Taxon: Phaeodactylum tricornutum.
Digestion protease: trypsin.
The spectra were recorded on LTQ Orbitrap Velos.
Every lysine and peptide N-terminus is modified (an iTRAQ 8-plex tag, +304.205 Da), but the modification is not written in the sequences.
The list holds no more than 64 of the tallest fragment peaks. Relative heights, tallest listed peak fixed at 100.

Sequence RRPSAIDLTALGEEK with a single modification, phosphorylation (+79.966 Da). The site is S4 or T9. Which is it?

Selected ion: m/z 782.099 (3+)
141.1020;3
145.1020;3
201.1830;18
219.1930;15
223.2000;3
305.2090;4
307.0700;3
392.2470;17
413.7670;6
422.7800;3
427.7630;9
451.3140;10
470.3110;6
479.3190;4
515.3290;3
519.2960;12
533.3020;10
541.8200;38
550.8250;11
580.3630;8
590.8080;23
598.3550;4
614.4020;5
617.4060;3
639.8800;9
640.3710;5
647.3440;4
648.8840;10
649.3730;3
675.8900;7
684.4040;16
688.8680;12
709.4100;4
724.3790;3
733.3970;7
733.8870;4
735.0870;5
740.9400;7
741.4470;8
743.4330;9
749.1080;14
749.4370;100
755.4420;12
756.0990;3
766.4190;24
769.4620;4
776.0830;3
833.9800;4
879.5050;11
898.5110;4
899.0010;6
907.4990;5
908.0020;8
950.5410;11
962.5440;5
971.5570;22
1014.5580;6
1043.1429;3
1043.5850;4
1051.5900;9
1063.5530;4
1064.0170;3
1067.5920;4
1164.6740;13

The signal assigned to b6²⁺ at 533.3020, b7²⁺ at 590.8080 and y8 at 1164.6740 is compatible with S4 and not with T9. RRPS[Phospho]AIDLTALGEEK, modified at S4.

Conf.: almost certain
Peaks accounted for:
* 305.2090 = tag ion
* 392.2470 = b4-H3PO4²⁺
* 427.7630 = b5-H3PO4²⁺
* 451.3140 = y1
* 533.3020 = b6²⁺
* 541.8200 = b7-H3PO4²⁺
* 580.3630 = y2
* 590.8080 = b7²⁺
* 598.3550 = b8-H3PO4²⁺
* 617.4060 = b2
* 647.3440 = b8²⁺
* 648.8840 = b9-H3PO4²⁺
* 684.4040 = b10-H3PO4²⁺
* 688.8680 = b9-H2O²⁺
* 709.4100 = y3
* 724.3790 = b10-H2O²⁺
* 733.3970 = b10²⁺
* 740.9400 = b11-H3PO4²⁺
* 741.4470 = b11-H3PO4²⁺ isotope
* 749.4370 = parent-H3PO4³⁺
* 766.4190 = y4
* 769.4620 = b12-H3PO4²⁺
* 776.0830 = parent-H2O³⁺
* 833.9800 = b13-H3PO4²⁺
* 879.5050 = y5
* 898.5110 = b14-H3PO4²⁺
* 950.5410 = y6
* 1051.5900 = y7
* 1164.6740 = y8